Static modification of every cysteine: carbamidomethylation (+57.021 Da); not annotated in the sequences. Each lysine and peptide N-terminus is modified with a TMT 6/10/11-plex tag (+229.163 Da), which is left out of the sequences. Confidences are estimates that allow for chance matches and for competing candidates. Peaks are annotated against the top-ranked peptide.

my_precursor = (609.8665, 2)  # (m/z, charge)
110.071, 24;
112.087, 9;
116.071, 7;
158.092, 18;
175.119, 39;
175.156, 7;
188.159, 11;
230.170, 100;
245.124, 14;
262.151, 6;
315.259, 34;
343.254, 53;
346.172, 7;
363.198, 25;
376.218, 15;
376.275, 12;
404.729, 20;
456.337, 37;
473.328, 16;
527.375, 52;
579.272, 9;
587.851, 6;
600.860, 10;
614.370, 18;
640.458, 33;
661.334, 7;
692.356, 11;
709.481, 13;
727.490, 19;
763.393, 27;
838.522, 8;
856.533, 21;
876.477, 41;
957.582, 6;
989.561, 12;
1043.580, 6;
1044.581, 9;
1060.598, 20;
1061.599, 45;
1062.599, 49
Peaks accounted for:
y1 +R: 175.119
y2 +S: 262.151
y3 +T: 363.198
y5 +SE: 579.272
y6 +L: 692.356
y7 +A: 763.393
y8 +L: 876.477
b1 +L: 343.254
b2 +L: 456.337
b3 +A: 527.375
b4 +L: 640.458
b5 +S: 727.490
b6 +E: 856.533
b7 +T: 957.582
y1-17: 158.092
y2-17: 245.124
y3-17: 346.172
b5-18: 709.481
b6-18: 838.522
a1: 315.259
prec-18^2: 600.860
imm R-17: 112.087
tag ion: 230.170
Best match: LLALSETSR
Certainty: 0.99
Competing matches: none
Calculated mass: 1217.7182 Da
Cleavages seen: 8 of 8
Observed mass: 1217.718 Da

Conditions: Protein digestion was performed with trypsin.